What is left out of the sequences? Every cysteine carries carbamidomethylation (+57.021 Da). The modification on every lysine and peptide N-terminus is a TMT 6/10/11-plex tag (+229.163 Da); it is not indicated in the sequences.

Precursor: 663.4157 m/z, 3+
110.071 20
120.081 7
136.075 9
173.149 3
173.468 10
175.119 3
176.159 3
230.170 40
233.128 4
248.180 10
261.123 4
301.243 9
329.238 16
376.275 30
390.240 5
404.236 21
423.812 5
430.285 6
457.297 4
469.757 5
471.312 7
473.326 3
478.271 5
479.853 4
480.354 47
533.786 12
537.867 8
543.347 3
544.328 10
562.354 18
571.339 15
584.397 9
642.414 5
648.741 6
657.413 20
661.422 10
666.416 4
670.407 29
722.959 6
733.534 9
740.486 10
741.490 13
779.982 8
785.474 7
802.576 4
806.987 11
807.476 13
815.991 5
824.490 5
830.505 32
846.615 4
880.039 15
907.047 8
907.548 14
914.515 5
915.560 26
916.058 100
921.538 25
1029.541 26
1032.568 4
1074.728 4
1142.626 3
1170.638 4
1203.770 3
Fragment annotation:
230.170  intact tag
301.243  a1
329.238  b1
376.275  y1
423.812  y3++
430.285  b2
480.354  y4++
537.867  y5++
544.328  b3
657.413  b4
666.416  y7++
722.959  y8++
733.534  y2
779.982  y9++
785.474  b5
806.987  b10++
830.505  y10++
846.615  y3
914.515  b6
1029.541  b7
1074.728  y5
1142.626  b8
1203.770  y6
Peptide matches: {"VTNLQEDLLKK": "99%"}
PTMs: only the fixed ones
Elemental formula: C81[13C]12H161N18[15N]3O25
Calculated mass: 1987.2286 Da
Bond coverage: 10 of 10
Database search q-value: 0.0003
Protein: Hsp90 chaperone protein kinase-targeting subunit (CTHT_0026190, G0S6B8)
Residues: 164-174

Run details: Source organism: Thermochaetoides thermophila. Sample details: strain: CGMCC 3.17990; material: mycelium; medium: CCM medium; time: 3 days growth; temperature: 30, 50 and 55 °C mixed in one TMT set; fraction: 11. Digestion of the proteins employed trypsin. The instrument was Q Exactive Plus, and the fragmentation method was HCD.